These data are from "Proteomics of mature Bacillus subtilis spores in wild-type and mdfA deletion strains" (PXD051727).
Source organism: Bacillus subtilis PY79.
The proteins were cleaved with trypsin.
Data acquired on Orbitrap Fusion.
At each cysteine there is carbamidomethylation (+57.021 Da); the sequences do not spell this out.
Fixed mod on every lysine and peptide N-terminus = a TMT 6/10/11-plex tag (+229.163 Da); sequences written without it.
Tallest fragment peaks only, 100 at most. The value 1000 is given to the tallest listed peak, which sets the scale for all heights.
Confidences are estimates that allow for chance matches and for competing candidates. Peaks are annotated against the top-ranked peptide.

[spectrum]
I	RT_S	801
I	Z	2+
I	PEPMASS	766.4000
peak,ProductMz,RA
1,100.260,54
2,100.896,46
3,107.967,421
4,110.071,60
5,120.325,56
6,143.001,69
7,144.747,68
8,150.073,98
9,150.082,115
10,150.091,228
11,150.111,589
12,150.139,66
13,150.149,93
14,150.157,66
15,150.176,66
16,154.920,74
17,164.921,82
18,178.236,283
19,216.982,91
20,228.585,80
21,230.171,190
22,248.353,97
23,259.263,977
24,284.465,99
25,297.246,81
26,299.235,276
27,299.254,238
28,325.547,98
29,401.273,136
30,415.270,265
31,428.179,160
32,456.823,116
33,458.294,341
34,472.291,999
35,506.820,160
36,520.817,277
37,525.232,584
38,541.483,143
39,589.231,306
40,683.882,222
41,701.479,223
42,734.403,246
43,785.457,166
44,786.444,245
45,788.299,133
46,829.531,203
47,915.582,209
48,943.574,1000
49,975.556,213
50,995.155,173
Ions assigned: cleaved tag (230.171) | y4-CH4SO (428.179) | b4 2+ (472.291) | b5 2+ (520.817) | y5-CH4SO (525.232) | y5 (589.231) | b8 2+ (683.882) | b2 (701.479) | precursor-CH4SO 2+ (734.403) | b3 (829.531) | a4 (915.582) | b4 (943.574)
Possible peptides:
  KNQNPPNDM(ox) - 0.99
Mods: oxidation on M9; Chemical formula: C58[13C]8H108N16[15N]2O21S; Intensity explained: 41%; Bond coverage: 5 of 8; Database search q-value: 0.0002; Protein's organism: Bacillus subtilis